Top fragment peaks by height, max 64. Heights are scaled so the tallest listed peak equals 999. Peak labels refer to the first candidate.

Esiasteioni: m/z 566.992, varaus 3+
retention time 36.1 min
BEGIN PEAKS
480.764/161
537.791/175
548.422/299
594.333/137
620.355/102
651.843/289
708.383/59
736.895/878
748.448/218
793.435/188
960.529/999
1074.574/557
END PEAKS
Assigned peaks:
  620.36 y5
  748.45 y6 +K
  960.53 y8 +PD
  480.76 y8++
  1074.57 y9 +N
  537.79 y9++
  594.33 y10++ +I
  651.84 y11++ +D
  708.38 y12++ +I
  736.90 y13++ +G
  793.44 y14++ +I
Proposed sequence: IIGIDINPDKFQLGR (0.99)
Elemental formula: C77H127N21O22
Neutral mass: 1697.954 Da
Residues whose order the peaks leave open: P8-D9, F11-R15

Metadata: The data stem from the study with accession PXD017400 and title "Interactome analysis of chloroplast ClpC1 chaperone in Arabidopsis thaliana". Sampled organism(s): Arabidopsis thaliana. In vivo substrate trapping of the chloroplast chaperone CLPC1 in Arabidopsis thaliana. Rosette leaf extracts from plants expressing STREPII-tagged CLPC1 wild type or a Walker B trap mutant were affinity purified and analysed by gel-slice LC-MS/MS to find enriched interactors. Sample details: material: rosette leaf, StrepTactin affinity eluate. Protease for the digest: trypsin. Data acquired on Q Exactive.